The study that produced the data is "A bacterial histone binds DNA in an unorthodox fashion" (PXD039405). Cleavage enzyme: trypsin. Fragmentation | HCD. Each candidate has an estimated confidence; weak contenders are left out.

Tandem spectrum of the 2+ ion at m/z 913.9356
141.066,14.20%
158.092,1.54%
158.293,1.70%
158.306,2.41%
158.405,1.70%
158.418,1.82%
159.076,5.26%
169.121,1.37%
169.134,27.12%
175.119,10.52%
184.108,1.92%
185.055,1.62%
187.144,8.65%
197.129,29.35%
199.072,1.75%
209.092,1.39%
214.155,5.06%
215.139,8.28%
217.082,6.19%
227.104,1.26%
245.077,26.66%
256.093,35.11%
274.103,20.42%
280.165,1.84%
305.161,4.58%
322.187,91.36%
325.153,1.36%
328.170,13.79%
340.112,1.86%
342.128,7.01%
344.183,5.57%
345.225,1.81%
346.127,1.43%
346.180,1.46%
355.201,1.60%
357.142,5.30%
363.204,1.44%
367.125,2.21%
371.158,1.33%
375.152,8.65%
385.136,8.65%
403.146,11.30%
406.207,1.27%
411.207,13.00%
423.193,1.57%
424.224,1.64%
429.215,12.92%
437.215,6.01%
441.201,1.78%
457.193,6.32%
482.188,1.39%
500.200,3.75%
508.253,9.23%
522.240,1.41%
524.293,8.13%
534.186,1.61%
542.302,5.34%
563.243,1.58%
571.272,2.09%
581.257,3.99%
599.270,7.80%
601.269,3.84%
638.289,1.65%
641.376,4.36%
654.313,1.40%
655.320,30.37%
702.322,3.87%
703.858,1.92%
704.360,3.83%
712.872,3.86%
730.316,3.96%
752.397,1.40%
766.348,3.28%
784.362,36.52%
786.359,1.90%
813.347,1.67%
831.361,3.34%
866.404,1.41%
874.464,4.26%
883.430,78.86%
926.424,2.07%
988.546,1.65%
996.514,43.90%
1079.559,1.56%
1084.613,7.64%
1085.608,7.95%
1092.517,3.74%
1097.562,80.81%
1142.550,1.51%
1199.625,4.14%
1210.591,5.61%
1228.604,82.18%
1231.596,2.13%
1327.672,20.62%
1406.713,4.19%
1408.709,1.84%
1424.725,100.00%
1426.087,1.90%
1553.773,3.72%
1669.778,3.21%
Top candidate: GTDEPVMTIVEFADFR (confident)
Modified residues: none | Elemental formula: C81H123N19O27S | Theoretical neutral mass: 1825.8557 Da | Precursor mass error: +0.5 ppm | Explained intensity: 86% | From protein: Fused vitamin K epoxide reductase/thioredoxin (B9G79_08610, A0A1Z3N884) | Position in protein: 229-244 | Protein's organism: Bdellovibrio bacteriovorus | Measured neutral mass: 1825.857 Da | Order not shown by the fragments: G1-T2
Fragment ions: b2-H2O at 141.066; y1-NH3 at 158.092; b2 at 159.076; internal PV-CO at 169.134; y1 at 175.119; internal TI-CO at 187.144; internal PV at 197.129; internal TD-H2O at 199.072; internal EP-H2O at 209.092; internal TI at 215.139; internal TD at 217.082; internal EP at 227.104; internal DE at 245.077; b3-H2O at 256.093; b3 at 274.103; y2-NH3 at 305.161; y2 at 322.187; internal PVM at 328.170; internal DEP at 342.128; internal TDE at 346.127; internal MTI at 346.180; a4 at 375.152; b4-H2O at 385.136; b4 at 403.146; internal PVMT at 429.215; y3 at 437.215; internal DEPV at 441.201; b5-H2O at 482.188; b5 at 500.200; y4 at 508.253; internal PVMTI at 542.302; a6 at 571.272; b6-H2O at 581.257; b6 at 599.270; y5-NH3 at 638.289; y5 at 655.320; y12-H2O^2 at 703.858; y12^2 at 712.872; y6-H2O at 766.348; y6 at 784.362; b8-H2O at 813.347; b8 at 831.361; y7-NH3 at 866.404; y7 at 883.430; b9-H2O at 926.424; y8 at 996.514; y9-H2O at 1079.559; y9 at 1097.562; y10-H2O at 1210.591; y10 at 1228.604; y11 at 1327.672; y12-H2O at 1406.713; y12 at 1424.725; y13 at 1553.773